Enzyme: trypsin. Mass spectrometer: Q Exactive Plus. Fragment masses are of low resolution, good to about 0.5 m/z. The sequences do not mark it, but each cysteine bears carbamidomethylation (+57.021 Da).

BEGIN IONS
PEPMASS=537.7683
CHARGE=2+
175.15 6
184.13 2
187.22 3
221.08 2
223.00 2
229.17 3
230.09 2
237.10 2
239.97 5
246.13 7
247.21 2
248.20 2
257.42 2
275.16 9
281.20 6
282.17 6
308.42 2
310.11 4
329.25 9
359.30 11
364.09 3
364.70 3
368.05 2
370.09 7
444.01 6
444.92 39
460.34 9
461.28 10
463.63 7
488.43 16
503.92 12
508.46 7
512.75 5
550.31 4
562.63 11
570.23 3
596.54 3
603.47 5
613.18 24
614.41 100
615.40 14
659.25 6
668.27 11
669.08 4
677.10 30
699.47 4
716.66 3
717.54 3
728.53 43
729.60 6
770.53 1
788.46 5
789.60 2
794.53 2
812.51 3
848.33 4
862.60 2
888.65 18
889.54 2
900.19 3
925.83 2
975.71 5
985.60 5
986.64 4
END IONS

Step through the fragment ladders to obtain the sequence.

Taking the precursor at m/z 537.7683 with its charge of 2+, we get a neutral mass of 1073.522 Da.

y ions, from the C-terminus, starting at water plus a proton (19.018):
y1 175.15: +156.13 = R
y2 246.13: +70.98 = A
y3 359.30: +113.17 = L/I
y4 460.34: +101.04 = T
y6 614.41: +154.07 = a gap, perhaps G + P
y7 728.53: +114.12 = N
y8 888.65: +160.12 = C(+57.02)
Going from the last y ion to the whole peptide (MH+): 185.88 = a gap, perhaps W, or A + D, or E + G, or S + V

From a start of one proton (1.007), the b ions read from the N-terminal end:
b? 187.22: +186.21 = a gap, perhaps W, or A + D, or E + G, or S + V
b? 461.28: +274.06 = a gap, perhaps C(+57.02) + N, or H + H

From these steps alone: [186.21 Da]CN[154.07 Da]TLAR. L = Leu or Ile.

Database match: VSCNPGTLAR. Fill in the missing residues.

186.21 Da is VS, whose residues add up to 186.100.
154.07 Da is PG, whose residues add up to 154.074.
The whole peptide comes to 1073.529 Da, against 1073.522 measured.

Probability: 0.90
Ions assigned: 614.41 is y6; 728.53 is y7; 444.92 is y8^2+; 888.65 is y8; 488.43 is y9^2+; 359.30 is y3; 461.28 is b4; 460.34 is y4; 329.25 is b3-18; 246.13 is y2; 175.15 is y1; 729.60 is y7 iso1; 812.51 is b8-17; 187.22 is b2; 229.17 is y2-17; 889.54 is y8 iso1